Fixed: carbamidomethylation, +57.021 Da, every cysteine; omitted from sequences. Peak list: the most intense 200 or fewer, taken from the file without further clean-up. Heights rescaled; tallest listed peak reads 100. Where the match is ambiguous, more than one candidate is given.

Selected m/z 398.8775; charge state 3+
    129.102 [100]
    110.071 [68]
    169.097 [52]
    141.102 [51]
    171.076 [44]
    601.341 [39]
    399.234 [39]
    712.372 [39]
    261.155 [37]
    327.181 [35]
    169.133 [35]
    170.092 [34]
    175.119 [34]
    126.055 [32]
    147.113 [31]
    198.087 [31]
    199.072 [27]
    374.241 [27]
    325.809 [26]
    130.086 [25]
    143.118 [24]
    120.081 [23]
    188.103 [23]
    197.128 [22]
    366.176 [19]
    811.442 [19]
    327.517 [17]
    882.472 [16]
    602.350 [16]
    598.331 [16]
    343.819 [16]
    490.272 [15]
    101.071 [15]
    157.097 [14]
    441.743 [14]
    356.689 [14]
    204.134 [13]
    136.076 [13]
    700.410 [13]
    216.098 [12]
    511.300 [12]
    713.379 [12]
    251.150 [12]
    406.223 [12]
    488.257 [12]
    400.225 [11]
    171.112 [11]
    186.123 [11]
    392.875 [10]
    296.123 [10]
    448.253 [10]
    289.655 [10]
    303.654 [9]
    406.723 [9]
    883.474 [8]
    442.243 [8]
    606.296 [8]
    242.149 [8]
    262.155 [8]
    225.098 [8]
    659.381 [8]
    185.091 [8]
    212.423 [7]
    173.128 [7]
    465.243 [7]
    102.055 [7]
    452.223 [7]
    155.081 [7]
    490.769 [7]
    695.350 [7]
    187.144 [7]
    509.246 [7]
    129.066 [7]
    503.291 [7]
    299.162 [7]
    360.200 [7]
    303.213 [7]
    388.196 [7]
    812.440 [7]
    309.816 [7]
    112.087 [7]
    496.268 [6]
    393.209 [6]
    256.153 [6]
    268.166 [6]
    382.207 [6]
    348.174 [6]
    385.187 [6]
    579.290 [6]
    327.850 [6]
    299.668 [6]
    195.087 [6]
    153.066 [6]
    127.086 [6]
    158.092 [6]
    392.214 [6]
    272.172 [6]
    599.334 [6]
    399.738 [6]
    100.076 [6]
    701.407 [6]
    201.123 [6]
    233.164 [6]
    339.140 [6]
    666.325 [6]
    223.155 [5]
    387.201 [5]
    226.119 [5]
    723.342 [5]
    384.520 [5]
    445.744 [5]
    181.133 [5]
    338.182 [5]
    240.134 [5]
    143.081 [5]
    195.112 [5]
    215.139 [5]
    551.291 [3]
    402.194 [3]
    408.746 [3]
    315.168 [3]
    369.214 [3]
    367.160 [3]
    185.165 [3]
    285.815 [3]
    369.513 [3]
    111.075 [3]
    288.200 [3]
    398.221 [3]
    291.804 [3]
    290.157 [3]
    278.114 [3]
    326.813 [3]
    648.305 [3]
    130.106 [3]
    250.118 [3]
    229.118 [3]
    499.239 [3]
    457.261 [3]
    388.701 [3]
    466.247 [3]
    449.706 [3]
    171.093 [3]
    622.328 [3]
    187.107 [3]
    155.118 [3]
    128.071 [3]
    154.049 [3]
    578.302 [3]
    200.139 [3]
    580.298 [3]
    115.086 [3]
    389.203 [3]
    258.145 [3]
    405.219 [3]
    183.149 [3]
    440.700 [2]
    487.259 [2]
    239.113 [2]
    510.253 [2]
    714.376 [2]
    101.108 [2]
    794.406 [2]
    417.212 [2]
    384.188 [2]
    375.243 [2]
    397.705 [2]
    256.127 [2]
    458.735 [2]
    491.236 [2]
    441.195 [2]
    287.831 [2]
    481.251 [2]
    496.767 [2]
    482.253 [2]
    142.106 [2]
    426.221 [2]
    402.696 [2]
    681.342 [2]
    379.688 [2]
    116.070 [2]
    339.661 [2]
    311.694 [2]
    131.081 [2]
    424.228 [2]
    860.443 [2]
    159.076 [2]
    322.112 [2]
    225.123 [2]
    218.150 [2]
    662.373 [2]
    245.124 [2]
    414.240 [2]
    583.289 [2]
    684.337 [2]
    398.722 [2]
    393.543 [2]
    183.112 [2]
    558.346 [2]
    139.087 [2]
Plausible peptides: {"QSPAVNSHIGGK": "99%"}
PTMs: none | Molecular formula: C50H83N17O17 | Precursor mass error: -3.9 ppm | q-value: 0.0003 | Protein: Integrator complex subunit 6 (Ints6, Q6PCM2) | Measured neutral mass: 1193.611 Da
Fragment annotation: 101.071 [a1], 101.108 [imm K], 110.071 [imm H], 111.075 [imm H M+1], 129.102 [y1-H2O], 130.086 [y1-NH3], 130.106 [y1-H2O M+1], 131.081 [y3(2+)], 147.113 [y1], 186.123 [y2-H2O], 187.107 [y2-NH3], 188.103 [a2], 198.087 [b2-H2O], 199.072 [b2-NH3], 204.134 [y2], 216.098 [b2], 256.127 [int(SPA)], 256.153 [y5(2+)], 261.155 [y3], 268.166 [int(PAV)], 296.123 [b3-NH3], 299.668 [y6(2+)], 327.181 [y10(3+)], 327.517 [y10(3+) M+1], 327.850 [y10(3+) M+2], 338.182 [int(SHI)], 339.140 [int(NSH)], 348.174 [y7-NH3(2+)], 356.689 [y7(2+)], 366.176 [b4-H2O], 367.160 [b4-NH3], 374.241 [y4], 375.243 [y4 M+1], 382.207 [int(PAVN)], 384.188 [b4], 392.875 [p-H2O(3+)], 393.209 [p-H2O(3+) M+1], 393.543 [p-H2O(3+) M+2], 402.194 [b8-H2O(2+)], 402.696 [b8-H2O(2+) M+1], 406.223 [y8(2+)], 406.723 [y8(2+) M+1], 441.743 [y9(2+)], 442.243 [y9(2+) M+1], 452.223 [int(NSHI)], 458.735 [b9-H2O(2+)], 465.243 [b5-H2O], 466.247 [b5-H2O M+1], 490.272 [y10(2+)], 490.769 [y10(2+) M+1], 511.300 [y5], 579.290 [b6-H2O], 580.298 [b6-H2O M+1], 598.331 [y6], 599.334 [y6 M+1], 606.296 [int(PAVNSH)], 666.325 [b7-H2O], 684.337 [b7], 695.350 [y7-NH3], 712.372 [y7], 713.379 [y7 M+1], 714.376 [y7 M+2], 794.406 [y8-NH3], 811.442 [y8], 812.440 [y8 M+1], 882.472 [y9], 883.474 [y9 M+1]

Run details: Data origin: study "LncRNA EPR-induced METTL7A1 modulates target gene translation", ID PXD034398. Sampled organism(s): Mus musculus. Cleavage enzyme: trypsin. For these measurements the instrument was Q Exactive.